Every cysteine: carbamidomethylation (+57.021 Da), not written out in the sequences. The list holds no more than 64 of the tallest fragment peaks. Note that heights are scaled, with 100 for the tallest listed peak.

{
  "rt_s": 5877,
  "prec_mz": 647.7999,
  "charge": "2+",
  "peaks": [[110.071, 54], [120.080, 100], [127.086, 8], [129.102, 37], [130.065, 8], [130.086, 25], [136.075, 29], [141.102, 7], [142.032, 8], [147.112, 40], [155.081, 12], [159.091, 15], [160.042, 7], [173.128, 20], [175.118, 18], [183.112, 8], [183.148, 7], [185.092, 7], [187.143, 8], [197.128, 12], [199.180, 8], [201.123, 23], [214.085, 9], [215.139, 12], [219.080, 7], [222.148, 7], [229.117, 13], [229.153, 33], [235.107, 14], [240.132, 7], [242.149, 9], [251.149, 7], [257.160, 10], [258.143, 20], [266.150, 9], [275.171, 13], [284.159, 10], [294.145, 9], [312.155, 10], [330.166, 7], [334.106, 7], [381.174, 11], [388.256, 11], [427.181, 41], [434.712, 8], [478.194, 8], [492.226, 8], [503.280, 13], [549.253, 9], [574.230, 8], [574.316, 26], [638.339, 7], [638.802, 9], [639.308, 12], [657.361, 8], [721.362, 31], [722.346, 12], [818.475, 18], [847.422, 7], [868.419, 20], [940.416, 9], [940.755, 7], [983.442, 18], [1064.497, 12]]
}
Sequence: [-17.0265]-QSIDFM[+15.9949]ADLQK
How sure: high, 99%
Elemental formula: C56H87N13O20S | Mass error: -4.5 ppm | Backbone bonds with an ion: 8 of 10 | Protein: Bromodomain-containing protein 7 (BRD7, Q9NPI1) | Species: Homo sapiens | Precursor neutral mass: 1293.585 Da | Stretches of unproven order: Q1-I3
Identified fragments: imm F at 120.080 | y1-18 at 129.102 | y1-17 at 130.086 | y1 at 147.112 | internal-SI-28 at 173.128 | internal-SI-18 at 183.112 | internal-SI at 201.123 | internal-M[+15.9949]A at 219.080 | internal-ID at 229.117 | internal-LQ at 242.149 | y2-18 at 257.160 | y2-17 at 258.143 | y2 at 275.171 | a3 at 284.159 | b3-18 at 294.145 | b3 at 312.155 | internal-M[+15.9949]AD at 334.106 | y3 at 388.256 | b4 at 427.181 | y7(2+) at 434.712 | y8(2+) at 492.226 | y4 at 503.280 | y5 at 574.316 | precursor-18(2+) at 638.802 | precursor-18(2+)+i at 639.308 | y6 at 721.362 | y7 at 868.419 | y8 at 983.442

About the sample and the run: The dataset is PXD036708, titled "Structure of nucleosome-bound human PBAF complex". This sample is of Homo sapiens origin. Recorded for this sample: strain: Expi293F; material: purified recombinant PBAF complex bound to acetylated nucleosome; treatment: DSS cross-linking with ADP-BeF3. Protease: trypsin. The instrument was Q Exactive, and the fragmentation method was HCD.